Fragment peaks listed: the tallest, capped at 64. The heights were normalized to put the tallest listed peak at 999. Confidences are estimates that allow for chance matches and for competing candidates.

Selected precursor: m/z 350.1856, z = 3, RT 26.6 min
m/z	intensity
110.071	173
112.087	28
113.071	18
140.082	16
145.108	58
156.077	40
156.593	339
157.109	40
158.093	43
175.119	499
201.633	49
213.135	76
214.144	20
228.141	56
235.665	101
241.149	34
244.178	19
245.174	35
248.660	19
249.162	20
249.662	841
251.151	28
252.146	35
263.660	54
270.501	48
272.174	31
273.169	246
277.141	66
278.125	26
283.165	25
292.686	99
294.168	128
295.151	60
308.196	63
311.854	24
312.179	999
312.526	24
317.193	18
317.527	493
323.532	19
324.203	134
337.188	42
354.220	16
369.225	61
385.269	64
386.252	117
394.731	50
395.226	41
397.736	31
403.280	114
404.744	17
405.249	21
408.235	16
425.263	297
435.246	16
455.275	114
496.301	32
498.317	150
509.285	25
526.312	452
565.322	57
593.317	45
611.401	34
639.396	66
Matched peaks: 175.119 (y1 +R) | 312.179 (y2 +H) | 156.593 (y2++) | 425.263 (y3 +L) | 213.135 (y3++) | 496.301 (y4 +A) | 273.169 (b1 +[iTRAQ4plex]-Q) | 386.252 (b2 +L) | 157.109 (y1-H2O) | 158.093 (y1-NH3) | 294.168 (y2-H2O) | 295.151 (y2-NH3) | 408.235 (y3-NH3) | 565.322 (y5-H3PO4) | 283.165 (y5-H3PO4++) | 369.225 (b2-NH3) | 455.275 (b3-H3PO4) | 526.312 (b4-H3PO4) | 639.396 (b5-H3PO4) | 245.174 (a1) | 317.527 (precursor-H3PO4+++) | 251.151 (LH internal) | 110.071 (imm(H)) | 112.087 (imm(R-NH3)) | 145.108 (tag ion)
Possible identities: {"[iTRAQ4plex]-QLS[Phospho]ALHR": "99%"}
Mods: an iTRAQ 4-plex tag on the N-terminus and phosphorylation on S3
Elemental formula: C39[13C]3H74N14[15N]O14P
Calculated monoisotopic mass: 1047.5348 Da
Error: +0.1 ppm
Explained intensity: 64%
From protein: Large ribosomal subunit protein eL15 (RPL15, P61313)
Protein positions: 32-38
Precursor neutral mass: 1047.535 Da

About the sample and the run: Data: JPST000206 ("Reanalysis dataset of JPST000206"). The biological material was derived from Homo sapiens. Enzymatic digestion was performed using trypsin. The peptides were measured on LTQ Orbitrap Velos.